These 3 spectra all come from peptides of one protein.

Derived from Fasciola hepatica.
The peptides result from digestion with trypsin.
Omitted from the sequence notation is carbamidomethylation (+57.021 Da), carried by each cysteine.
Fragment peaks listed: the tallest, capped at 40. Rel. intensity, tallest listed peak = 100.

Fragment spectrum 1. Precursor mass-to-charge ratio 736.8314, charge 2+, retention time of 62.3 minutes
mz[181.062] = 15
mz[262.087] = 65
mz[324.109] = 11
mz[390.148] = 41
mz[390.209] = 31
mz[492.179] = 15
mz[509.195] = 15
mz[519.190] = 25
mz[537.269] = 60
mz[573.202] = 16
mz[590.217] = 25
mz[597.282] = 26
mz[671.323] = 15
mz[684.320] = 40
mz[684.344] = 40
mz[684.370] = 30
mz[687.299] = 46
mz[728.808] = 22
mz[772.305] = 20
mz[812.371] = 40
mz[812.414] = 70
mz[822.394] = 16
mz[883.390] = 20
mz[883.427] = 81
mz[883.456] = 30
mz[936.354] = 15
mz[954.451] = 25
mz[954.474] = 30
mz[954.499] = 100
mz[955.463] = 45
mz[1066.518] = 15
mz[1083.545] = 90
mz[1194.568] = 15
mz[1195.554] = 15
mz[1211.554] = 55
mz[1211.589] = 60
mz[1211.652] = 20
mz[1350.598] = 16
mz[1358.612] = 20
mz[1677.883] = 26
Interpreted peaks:
| m/z | ion |
|---|---|
| 390.209 | y3 |
| 537.269 | y4 |
| 684.344 | y5 |
| 812.414 | y6 |
| 883.456 | y7 |
| 954.474 | y8 |
| 1211.589 | y10 |
| 1358.612 | y11 |
| 262.087 | b2 |
| 390.148 | b3 |
| 519.190 | b4 |
| 590.217 | b5 |
| 1194.568 | y10-NH3 |
| 597.282 | y10-H2O^2 |
| 573.202 | b5-NH3 |
| 772.305 | b7-NH3 |
Likeliest peptide: NM(ox)QEAAQFFTNR (very high)

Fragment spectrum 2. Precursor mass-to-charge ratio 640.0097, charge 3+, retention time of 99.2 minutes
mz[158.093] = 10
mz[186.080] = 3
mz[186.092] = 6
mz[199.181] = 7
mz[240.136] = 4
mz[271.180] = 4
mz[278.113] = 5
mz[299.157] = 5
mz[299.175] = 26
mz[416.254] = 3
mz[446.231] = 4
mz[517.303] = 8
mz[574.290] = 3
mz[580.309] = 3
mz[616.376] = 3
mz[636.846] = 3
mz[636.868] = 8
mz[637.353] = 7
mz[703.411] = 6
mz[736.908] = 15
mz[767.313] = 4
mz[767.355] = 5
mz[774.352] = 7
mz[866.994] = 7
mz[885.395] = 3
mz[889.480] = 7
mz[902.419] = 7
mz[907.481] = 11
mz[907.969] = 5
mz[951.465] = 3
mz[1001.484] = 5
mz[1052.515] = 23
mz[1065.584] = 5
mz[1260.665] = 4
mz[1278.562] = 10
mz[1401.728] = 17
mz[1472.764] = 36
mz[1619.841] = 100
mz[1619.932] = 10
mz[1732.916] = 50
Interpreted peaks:
| m/z | ion |
|---|---|
| 416.254 | y4 |
| 517.303 | y5 |
| 616.376 | y6 |
| 703.411 | y7 |
| 889.480 | y9 |
| 580.309 | y11^2 |
| 636.846 | y12^2 |
| 1472.764 | y14 |
| 736.908 | y14^2 |
| 1619.841 | y15 |
| 1732.916 | y16 |
| 299.175 | b3 |
| 446.231 | b4 |
| 1401.728 | b13 |
| 158.093 | a2 |
| 271.180 | a3 |
Likeliest peptide: NALFAEINRGESVTAGLR (very high)

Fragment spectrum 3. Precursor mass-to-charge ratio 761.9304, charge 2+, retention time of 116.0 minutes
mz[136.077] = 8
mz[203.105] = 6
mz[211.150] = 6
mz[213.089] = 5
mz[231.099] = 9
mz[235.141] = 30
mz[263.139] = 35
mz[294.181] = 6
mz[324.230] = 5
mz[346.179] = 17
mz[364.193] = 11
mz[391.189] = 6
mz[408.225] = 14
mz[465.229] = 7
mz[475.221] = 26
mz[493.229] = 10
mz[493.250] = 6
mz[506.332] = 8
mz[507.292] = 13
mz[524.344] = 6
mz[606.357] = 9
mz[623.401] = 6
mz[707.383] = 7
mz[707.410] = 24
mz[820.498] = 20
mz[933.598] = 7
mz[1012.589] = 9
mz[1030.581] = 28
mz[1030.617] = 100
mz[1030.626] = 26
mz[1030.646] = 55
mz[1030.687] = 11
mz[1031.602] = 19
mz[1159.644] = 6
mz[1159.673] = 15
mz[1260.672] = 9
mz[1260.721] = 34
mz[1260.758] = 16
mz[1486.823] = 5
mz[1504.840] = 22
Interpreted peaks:
| m/z | ion |
|---|---|
| 294.181 | y2 |
| 408.225 | y3 |
| 507.292 | y4 |
| 606.357 | y5 |
| 707.410 | y6 |
| 820.498 | y7 |
| 1030.626 | y9 |
| 1159.673 | y10 |
| 1260.721 | y11 |
| 263.139 | b2 |
| 364.193 | b3 |
| 493.229 | b4 |
| 346.179 | b3-H2O |
| 475.221 | b4-H2O |
| 235.141 | a2 |
| 213.089 | internal TE-H2O |
| 231.099 | internal TE |
| 324.230 | internal PIL |
| 524.344 | internal PILTV |
| 136.077 | Y immonium |
Likeliest peptide: VYTEPILTVVNFK (very high)

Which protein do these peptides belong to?
Adenylyl cyclase-associated protein 2 isoform X2 (D915_009088, A0A4E0R281).

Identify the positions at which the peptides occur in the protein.
VYTEPILTVVNFK (158-170), NMQEAAQFFTNR (207-218), NALFAEINRGESVTAGLR (308-325).

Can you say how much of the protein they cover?
Out of 522 residues, 43; that is 8%.